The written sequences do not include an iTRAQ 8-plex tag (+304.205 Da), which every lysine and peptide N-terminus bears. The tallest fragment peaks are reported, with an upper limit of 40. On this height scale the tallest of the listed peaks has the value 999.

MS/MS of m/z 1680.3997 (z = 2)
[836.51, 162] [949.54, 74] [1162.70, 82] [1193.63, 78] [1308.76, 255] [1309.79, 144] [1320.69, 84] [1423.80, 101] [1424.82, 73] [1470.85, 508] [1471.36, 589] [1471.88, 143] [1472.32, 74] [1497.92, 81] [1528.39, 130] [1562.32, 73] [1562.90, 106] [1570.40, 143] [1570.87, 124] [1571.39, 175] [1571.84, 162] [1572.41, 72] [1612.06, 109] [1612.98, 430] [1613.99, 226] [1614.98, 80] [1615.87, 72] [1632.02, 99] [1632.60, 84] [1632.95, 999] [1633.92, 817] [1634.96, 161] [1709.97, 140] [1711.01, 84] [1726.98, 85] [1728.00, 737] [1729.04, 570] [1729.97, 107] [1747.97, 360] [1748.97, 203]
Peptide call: N[+0.9840]GFIQSLKDDPSQSANVLGEAQK (more likely than not); else NGFIQ[+0.9840]SLKDDPSQSANVLGEAQK (less likely)
Localization is not certain.
Protein: Immunoglobulin G-binding protein A (spa, P38507)
Observed mass: 3358.785 Da
Matched peaks (top candidate): y_5+ 836.51, y_6+ 949.54, y_8+ 1162.70, y_10+ 1320.69, y_22++ 1470.85, b_8+ 1497.92, b_9+ 1612.98, b_9+ M+1 1613.99, y_13+ 1632.95, y_13+ M+1 1633.92, b_10-H2O+ 1709.97, b_10+ 1728.00, b_10+ M+1 1729.04, y_14+ 1747.97, y_14+ M+1 1748.97

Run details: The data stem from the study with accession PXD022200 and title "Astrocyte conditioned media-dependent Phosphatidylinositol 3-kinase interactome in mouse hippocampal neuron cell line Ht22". The sample material stems from Mus musculus. The study asks which proteins bind neuronal PI3K in response to astrocyte-secreted signals. Experimental condition: strain: Ht22; material: cells; extract: PI3K p85 immunoprecipitate; mixed channels: astrocyte conditioned media x3, cell-free media x3, blocking-peptide negative control. Protease for the digest: trypsin. Instrument used: Orbitrap Fusion. Fragmentation used: CID. Low-resolution MS/MS; allow 0.5 m/z on fragment masses.